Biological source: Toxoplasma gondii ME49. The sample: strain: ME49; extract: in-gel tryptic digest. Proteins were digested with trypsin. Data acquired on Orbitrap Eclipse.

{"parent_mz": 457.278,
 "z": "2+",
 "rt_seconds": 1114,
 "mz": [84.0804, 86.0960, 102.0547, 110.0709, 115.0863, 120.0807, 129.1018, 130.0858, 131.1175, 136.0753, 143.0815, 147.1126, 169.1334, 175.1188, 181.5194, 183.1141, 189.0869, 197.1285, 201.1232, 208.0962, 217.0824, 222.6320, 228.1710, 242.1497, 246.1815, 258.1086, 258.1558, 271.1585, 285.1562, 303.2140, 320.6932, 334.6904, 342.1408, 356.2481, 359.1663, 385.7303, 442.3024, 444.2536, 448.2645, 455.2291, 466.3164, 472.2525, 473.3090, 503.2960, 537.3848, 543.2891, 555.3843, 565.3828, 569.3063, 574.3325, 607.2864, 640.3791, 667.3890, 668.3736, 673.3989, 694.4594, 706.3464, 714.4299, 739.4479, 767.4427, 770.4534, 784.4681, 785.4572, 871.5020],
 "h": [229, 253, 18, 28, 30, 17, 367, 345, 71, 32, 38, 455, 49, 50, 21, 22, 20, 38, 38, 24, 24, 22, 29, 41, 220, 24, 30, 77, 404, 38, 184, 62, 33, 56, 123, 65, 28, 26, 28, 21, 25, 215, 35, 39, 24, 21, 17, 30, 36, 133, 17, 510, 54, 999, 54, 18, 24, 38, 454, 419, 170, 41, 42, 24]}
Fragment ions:
mz,ion
84.0804,immonium K-NH3
86.0960,immonium L/I
129.1018,y1-H2O+
130.0858,y1-NH3+
147.1126,y1+
169.1334,internal PV-CO
197.1285,internal PV
228.1710,y2-H2O+
246.1815,y2+
285.1562,b5++
334.6904,b6++
342.1408,b3-NH3+
356.2481,y6++
359.1663,b3+
442.3024,y4+
444.2536,a4+
455.2291,b4-NH3+
466.3164,internal RLPV
472.2525,b4+
555.3843,y5+
569.3063,b5+
640.3791,a6+
668.3736,b6+
694.4594,y6-NH3+
739.4479,a7+
767.4427,b7+
Top candidate: SDRLPVVK (99%)
Modified residues: none | Elemental formula: C40H72N12O12 | Intensity explained: 76% | Species: Toxoplasma gondii | Measured neutral mass: 912.541 Da